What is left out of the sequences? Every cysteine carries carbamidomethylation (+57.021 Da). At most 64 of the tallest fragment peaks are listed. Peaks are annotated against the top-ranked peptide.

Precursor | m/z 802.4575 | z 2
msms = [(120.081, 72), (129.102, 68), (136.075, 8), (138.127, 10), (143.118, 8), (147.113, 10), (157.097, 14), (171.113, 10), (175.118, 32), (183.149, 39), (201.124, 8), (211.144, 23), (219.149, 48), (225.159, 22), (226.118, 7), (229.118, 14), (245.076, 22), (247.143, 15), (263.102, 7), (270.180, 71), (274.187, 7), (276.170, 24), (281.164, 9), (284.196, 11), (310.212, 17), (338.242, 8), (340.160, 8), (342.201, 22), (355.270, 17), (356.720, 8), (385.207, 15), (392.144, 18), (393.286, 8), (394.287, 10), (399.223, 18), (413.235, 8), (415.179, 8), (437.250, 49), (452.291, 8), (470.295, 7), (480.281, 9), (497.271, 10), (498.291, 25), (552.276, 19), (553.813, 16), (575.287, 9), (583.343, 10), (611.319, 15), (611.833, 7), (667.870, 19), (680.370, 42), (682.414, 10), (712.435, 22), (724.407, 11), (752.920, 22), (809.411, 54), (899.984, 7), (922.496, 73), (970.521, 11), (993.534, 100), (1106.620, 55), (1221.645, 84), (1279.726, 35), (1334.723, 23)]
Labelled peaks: 175.118 -> y1 | 274.187 -> y2 | 437.250 -> y3 | 552.276 -> y4 | 680.370 -> y5 | 809.411 -> y6 | 922.496 -> y7 | 993.534 -> y8 | 497.271 -> y8++ | 1106.620 -> y9 | 553.813 -> y9++ | 1221.645 -> y10 | 611.319 -> y10++ | 1334.723 -> y11 | 667.870 -> y11++ | 724.407 -> y12++ | 752.920 -> y13++ | 157.097 -> b2 | 270.180 -> b3 | 498.291 -> b5 | 682.414 -> b7 | 480.281 -> b5-H2O | 129.102 -> a2 | 470.295 -> a5 | 143.118 -> int(GL-CO) | 171.113 -> int(GL) | 201.124 -> int(LD-CO) | 229.118 -> int(LD) | 284.196 -> int(GLL) | 342.201 -> int(LLD) | 399.223 -> int(GLLD) | 136.075 -> immonium Y
Best candidate: VGLLDLALEKDYVR (near certain, 99%)
Mods: none; Calculated mass: 1602.8981 Da; Precursor mass error: +1.5 ppm; Share of listed intensity explained: 63%; Source protein: Alpha-amylase 2B (AMY2B, P19961); Taxon: Homo sapiens; Observed mass: 1602.900 Da

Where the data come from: The sample under study is from Homo sapiens. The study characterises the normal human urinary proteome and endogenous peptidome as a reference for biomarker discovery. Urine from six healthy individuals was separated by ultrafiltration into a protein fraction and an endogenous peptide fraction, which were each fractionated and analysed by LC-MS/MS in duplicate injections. Experimental condition: material: urine; clinical group: healthy; extract: protein fraction (ultrafiltration retentate, digested); fraction: fraction 6; method: LC-MS/MS, Q Exactive. MS2 fragmentation method: HCD.